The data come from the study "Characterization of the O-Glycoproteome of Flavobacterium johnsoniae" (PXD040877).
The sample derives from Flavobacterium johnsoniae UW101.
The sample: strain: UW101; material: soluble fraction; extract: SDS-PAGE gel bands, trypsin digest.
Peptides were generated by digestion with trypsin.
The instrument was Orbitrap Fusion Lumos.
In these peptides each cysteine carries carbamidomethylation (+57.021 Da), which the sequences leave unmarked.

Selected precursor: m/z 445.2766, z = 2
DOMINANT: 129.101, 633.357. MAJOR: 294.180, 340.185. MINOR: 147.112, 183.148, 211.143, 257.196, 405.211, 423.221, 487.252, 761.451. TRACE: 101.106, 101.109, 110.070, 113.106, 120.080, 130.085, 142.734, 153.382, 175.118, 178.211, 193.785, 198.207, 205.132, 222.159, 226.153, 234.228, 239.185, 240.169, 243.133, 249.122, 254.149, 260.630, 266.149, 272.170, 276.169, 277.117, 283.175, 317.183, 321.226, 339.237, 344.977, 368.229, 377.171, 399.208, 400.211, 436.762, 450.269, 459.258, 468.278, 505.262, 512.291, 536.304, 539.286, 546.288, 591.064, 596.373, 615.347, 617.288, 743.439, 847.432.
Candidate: KKPIEFK 0.99
Intensity explained: 86% | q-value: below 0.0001 | Source protein: Peptidyl-prolyl cis-trans isomerase (Fjoh_2191, A5FHU6) | Position in protein: 246-252 | Protein's organism: Flavobacterium johnsoniae | Measured neutral mass: 888.539 Da
Labelled peaks: y1 = 147.112, y2 = 294.180, y3 = 423.221, y4 = 536.304, y5 = 633.357, y5^2 = 317.183, y6 = 761.451, b2 = 257.196, b5 = 596.373, b6 = 743.439, y1-18 = 129.101, y1-17 = 130.085, y2-18 = 276.169, y3-18 = 405.211, y5-18 = 615.347, b2-18 = 239.185, b2-17 = 240.169, a1 = 101.106, parent-17^2 = 436.762, internal PI-28 = 183.148, internal PI = 211.143, internal KP = 226.153, internal IE = 243.133, internal EF-28 = 249.122, internal EF = 277.117, internal KPI = 339.237, internal PIE = 340.185, internal KPIE = 468.278, internal PIEF = 487.252, imm F = 120.080